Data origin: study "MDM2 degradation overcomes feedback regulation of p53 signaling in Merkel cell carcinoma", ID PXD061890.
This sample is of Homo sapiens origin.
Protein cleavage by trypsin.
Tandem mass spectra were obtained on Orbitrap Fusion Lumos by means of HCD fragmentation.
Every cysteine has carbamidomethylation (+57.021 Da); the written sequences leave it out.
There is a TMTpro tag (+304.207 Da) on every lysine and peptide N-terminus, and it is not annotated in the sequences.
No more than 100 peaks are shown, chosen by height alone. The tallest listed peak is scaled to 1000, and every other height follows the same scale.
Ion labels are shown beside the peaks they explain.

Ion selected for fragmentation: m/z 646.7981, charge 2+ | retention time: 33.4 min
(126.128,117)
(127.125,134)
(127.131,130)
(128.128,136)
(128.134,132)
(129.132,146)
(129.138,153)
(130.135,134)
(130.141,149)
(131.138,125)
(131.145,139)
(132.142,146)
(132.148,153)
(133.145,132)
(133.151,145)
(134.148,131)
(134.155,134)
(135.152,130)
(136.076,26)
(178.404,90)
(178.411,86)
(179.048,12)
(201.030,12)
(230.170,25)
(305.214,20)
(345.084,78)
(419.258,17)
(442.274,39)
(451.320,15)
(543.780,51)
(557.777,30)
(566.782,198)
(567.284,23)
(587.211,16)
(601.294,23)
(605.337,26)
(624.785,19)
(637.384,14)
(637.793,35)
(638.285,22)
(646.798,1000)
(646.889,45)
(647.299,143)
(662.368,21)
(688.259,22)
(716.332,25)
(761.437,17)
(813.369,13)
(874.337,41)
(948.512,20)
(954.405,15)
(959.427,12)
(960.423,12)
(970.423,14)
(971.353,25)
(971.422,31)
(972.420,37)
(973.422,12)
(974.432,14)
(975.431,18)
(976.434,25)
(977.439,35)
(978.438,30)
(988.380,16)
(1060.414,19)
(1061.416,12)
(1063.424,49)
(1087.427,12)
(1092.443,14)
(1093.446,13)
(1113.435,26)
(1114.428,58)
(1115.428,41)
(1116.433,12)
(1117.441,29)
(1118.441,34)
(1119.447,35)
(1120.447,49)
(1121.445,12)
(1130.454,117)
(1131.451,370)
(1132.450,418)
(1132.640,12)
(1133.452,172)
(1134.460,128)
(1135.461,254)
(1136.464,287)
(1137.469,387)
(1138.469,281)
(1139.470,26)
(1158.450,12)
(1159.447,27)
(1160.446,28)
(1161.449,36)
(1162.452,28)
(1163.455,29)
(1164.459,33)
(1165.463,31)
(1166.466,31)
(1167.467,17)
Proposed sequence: none found
Observed mass: 1291.582 Da